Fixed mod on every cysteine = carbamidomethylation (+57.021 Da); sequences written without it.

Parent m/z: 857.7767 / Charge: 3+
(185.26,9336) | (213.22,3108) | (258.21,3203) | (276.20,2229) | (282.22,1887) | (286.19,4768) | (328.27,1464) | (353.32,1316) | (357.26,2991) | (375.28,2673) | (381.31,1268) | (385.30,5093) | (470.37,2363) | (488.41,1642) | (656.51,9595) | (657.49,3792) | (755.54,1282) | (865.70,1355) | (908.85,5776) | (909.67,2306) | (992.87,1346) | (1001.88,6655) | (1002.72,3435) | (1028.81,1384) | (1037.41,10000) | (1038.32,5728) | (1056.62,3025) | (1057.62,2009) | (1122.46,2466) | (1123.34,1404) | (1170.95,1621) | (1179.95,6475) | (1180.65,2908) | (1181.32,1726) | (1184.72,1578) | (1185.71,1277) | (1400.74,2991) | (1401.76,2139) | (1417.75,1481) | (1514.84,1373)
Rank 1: VIDGIAWSN(deam)TLTDKGDEVPALVEK 65% or none of these 35%
Observed mass: 2570.308 Da
Fragment assignments: [(185.26, "a2"), (213.22, "b2"), (258.21, "y2-H2O"), (276.20, "y2"), (328.27, "b3"), (357.26, "y3-H2O or a4"), (375.28, "y3"), (385.30, "b4"), (470.37, "y4-H2O or a5"), (488.41, "y4"), (656.51, "y6"), (657.49, "y6 13C"), (755.54, "y7"), (865.70, "y16++"), (908.85, "b17++ or y17++"), (1001.88, "y18++"), (1028.81, "y19-H2O++"), (1037.41, "y19++"), (1056.62, "y10"), (1057.62, "y10 13C"), (1122.46, "y21++"), (1179.95, "y22++"), (1184.72, "y11"), (1185.71, "y11 13C"), (1400.74, "y13"), (1401.76, "y13 13C")]

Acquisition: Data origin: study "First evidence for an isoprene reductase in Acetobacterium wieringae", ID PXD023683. Conditions of this sample: organism: enrichment culture (Acetobacterium wieringae and Comamonas sp.); material: cells; medium: H2/bicarbonate minimal medium; treatment: isoprene; time: 10 days. Digested with trypsin. Acquired on Orbitrap Fusion Lumos with HCD. The fragment scans are low resolution (about ±0.5 m/z).